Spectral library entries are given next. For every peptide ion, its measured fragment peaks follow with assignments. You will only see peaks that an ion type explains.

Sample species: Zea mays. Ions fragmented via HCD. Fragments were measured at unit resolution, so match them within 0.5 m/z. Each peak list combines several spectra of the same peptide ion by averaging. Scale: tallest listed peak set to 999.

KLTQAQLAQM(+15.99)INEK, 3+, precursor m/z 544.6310
(259.2 146) y2-NH3,
(325.3 103) b3-H2O,
(343.2 145) b3,
(471.4 315) b4,
(503.4 425) y4,
(542.4 482) b5,
(650.4 477) y5,
(652.5 166) b6-H2O,
(653.5 344) b6-NH3,
(654.4 114) b6-NH3 isotope,
(670.5 999) b6,
(671.5 251) b6 isotope,
(765.6 70) b7-H2O,
(766.5 150) b7-NH3,
(778.5 577) y6,
(783.6 510) b7,
(854.6 181) b8,
(962.6 203) y8
Confidence: 0.99

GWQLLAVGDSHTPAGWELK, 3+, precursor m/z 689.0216
(147.2 530) y1,
(159.1 331) immonium W,
(216.2 435) a2,
(244.2 556) b2,
(260.3 257) y2,
(288.3 249) y4 2+,
(372.2 335) b3,
(485.4 178) b4,
(649.7 297) y12 2+,
(683.0 999) precursor-H2O 3+,
(698.9 223) y13 2+,
(734.6 512) y14 2+,
(790.9 261) y15 2+,
(800.6 712) y7,
(801.6 204) y7 isotope,
(847.7 290) y16 2+,
(901.6 298) y8,
(959.8 589) b18 2+,
(1297.7 262) y12
Confidence: 0.99

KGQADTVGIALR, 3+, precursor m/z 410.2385
(157.1 136) y1-H2O,
(175.1 314) y1,
(186.1 77) b2,
(271.1 115) y2-NH3,
(288.1 134) y2,
(297.1 73) b3-NH3,
(314.1 69) b3,
(359.2 484) y3,
(360.1 91) y3 isotope,
(385.1 104) b4,
(472.2 137) y4,
(473.2 43) y4 isotope,
(482.2 69) b5-H2O,
(500.2 160) b5,
(501.2 49) b5 isotope,
(512.2 51) y5-NH3,
(529.2 999) y5,
(530.2 272) y5 isotope,
(601.3 227) b6,
(602.2 74) b6 isotope,
(628.4 49) y6,
(757.3 46) b8
Confidence: 0.99

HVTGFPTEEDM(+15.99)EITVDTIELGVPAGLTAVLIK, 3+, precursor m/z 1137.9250
(147.2 86) y1,
(187.3 87) y3 2+,
(237.1 110) b2,
(243.2 83) y2-NH3,
(373.3 95) y3,
(514.4 100) a5,
(542.4 448) b5,
(543.5 170) y5,
(644.5 90) y6,
(695.6 196) b12 2+,
(793.7 337) b14-H2O 2+,
(802.7 280) b14 2+,
(814.7 89) y8,
(869.5 128) b8,
(982.7 999) y10,
(983.7 733) y10 isotope,
(1081.8 186) y11,
(1113.6 96) b10,
(1251.9 110) y13,
(1381.0 104) y14,
(1382.0 104) y14 isotope,
(1389.7 155) b12,
(1390.7 127) b12 isotope,
(1502.7 221) b13,
(1503.7 255) b13 isotope
Confidence: 0.99

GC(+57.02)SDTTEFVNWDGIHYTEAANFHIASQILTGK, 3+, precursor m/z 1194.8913
(204.1 555) y2,
(218.1 427) b2,
(305.3 775) y3,
(418.3 675) y4,
(521.3 323) b5,
(531.5 390) y5,
(604.3 302) b6-H2O,
(733.3 321) b7-H2O,
(746.6 564) y7,
(747.6 298) y7 isotope,
(817.6 999) y8,
(818.7 648) y8 isotope,
(992.9 296) b17 2+,
(1067.7 444) y10,
(1086.5 867) y20 2+,
(1143.8 404) y21 2+,
(1236.9 674) y22 2+,
(1294.0 745) y23 2+,
(1297.8 298) b11,
(1335.0 297) y24-NH3 2+,
(1343.5 652) y24 2+,
(1399.9 335) y13,
(1417.1 556) y25 2+
Confidence: 0.99